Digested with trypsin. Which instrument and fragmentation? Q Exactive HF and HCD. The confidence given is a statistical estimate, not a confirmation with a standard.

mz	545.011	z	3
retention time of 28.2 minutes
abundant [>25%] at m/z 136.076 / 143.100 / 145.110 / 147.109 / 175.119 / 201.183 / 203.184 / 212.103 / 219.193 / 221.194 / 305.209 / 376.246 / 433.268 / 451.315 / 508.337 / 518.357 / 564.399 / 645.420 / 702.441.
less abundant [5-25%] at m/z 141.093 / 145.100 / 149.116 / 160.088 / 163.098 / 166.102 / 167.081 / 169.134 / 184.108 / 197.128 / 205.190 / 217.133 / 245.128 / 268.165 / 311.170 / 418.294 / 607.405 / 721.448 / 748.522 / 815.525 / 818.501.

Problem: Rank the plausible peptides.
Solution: [iTRAQ8plex]-AGIVGLPNVGK[iTRAQ8plex] 99%

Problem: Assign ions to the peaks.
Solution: 184.108 PN-CO internal, 212.103 PN internal, 268.165 GLP internal, 305.209 intact tag, 311.170 PNV internal, 376.246 b1+, 433.268 b2+, 451.315 y1+, 508.337 y2+, 518.357 a3+, 607.405 y3+, 645.420 b4+, 702.441 b5+, 721.448 y4+, 815.525 b6+, 818.501 y5+

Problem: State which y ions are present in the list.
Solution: y1, y2, y3, y4 and y5.